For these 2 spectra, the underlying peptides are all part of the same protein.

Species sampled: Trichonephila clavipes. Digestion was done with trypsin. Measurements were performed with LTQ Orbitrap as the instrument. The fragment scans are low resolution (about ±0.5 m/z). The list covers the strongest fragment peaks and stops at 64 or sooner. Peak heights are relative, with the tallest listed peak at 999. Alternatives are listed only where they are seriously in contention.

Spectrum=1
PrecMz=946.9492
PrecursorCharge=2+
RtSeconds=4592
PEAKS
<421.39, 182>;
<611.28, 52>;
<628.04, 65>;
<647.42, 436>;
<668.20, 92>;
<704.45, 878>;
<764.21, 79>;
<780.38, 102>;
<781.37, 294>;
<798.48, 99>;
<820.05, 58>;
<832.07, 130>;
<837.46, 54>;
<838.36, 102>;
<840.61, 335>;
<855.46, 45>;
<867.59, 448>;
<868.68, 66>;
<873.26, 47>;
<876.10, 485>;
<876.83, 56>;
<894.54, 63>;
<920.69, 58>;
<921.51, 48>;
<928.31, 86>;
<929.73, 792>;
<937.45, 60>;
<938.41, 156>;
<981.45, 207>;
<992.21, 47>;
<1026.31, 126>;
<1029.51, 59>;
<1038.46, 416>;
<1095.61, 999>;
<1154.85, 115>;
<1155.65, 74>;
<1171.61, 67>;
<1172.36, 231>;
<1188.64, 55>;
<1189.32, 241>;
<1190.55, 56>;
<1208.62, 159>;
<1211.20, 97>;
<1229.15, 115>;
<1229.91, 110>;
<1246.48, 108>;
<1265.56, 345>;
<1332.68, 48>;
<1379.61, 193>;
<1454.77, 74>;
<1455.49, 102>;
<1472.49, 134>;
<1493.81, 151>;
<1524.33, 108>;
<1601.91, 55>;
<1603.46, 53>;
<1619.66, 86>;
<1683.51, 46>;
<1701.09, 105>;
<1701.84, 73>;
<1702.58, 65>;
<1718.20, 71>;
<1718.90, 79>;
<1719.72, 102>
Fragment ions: y10 = 1095.61, y6 = 704.45, y17(2+) = 876.10, y7 = 867.59, y5 = 647.42, y9 = 1038.46, y12 = 1265.56, y16(2+) = 840.61, b9-NH3 = 781.37, b13 = 1189.32, b13-NH3 = 1172.36, y8 = 981.45, y13 = 1379.61, y3 = 421.39, y11 = 1208.62, y14 = 1493.81, b16 = 1472.49, b12 = 1026.31, b14 = 1246.48, b10-NH3 = 838.36, b9-H2O = 780.38, b16-NH3 = 1455.49, b18 M+1 = 1719.72, b9 = 798.48, b8-NH3 = 668.20, b17 = 1619.66, b18 = 1718.90, b16-H2O = 1454.77, b18-NH3 = 1701.84, b13-H2O = 1171.61, y7 M+1 = 868.68, b11-H2O = 894.54, b10-H2O = 837.46, b7-NH3 = 611.28, b10 = 855.46
Peptide call: AAAGENNGLGGNYGPEFVR, 99%

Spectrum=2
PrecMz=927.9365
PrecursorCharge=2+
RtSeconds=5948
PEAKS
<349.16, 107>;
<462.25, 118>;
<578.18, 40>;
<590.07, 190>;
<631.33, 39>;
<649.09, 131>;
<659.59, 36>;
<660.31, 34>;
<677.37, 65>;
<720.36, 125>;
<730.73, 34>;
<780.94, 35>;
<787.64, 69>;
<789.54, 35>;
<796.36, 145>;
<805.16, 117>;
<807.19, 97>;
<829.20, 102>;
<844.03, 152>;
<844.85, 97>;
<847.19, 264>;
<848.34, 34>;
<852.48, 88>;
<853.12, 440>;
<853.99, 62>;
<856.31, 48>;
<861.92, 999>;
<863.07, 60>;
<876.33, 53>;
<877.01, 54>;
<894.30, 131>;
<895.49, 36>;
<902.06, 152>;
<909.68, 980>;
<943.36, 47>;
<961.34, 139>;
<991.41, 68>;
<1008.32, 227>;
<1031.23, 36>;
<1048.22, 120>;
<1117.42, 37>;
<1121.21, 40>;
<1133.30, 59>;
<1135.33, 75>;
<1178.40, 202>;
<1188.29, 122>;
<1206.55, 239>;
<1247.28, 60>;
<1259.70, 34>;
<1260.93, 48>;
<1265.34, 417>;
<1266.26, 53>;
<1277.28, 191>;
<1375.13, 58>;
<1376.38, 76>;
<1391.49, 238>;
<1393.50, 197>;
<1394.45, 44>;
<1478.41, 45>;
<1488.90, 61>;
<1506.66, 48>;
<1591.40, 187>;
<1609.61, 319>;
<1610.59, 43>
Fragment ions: y13 = 1265.34, b16 = 1609.61, b8 = 847.19, b12 = 1206.55, b14 = 1391.49, y10 = 1008.32, y12 = 1178.40, y14 = 1393.50, b13 = 1277.28, b5 = 590.07, b16-H2O = 1591.40, b9 = 961.34, y9 = 894.30, y6 = 649.09, y7 = 720.36, b12-H2O = 1188.29, b10 = 1048.22, b4 = 462.25, b3 = 349.16, b8-H2O = 829.20, y8 = 807.19, y14-NH3 = 1376.38, b11 = 1135.33, y10-NH3 = 991.41, b6 = 677.37, y13 M+1 = 1266.26, y9-H2O = 876.33, y15 = 1506.66, b9-H2O = 943.36, b15 = 1478.41, y14 M+1 = 1394.45, b16 M+1 = 1610.59, y11 = 1121.21, y5 = 578.18, b11-H2O = 1117.42, b10-NH3 = 1031.23, y9 M+1 = 895.49, b8 M+1 = 848.34, b6-NH3 = 660.31
Peptide call: NYALQSGLNSSAANSMLN, 99%

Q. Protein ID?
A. Major ampullate spidroin 3B variant 3 (MaSp3B3, A0A8X6WIM3).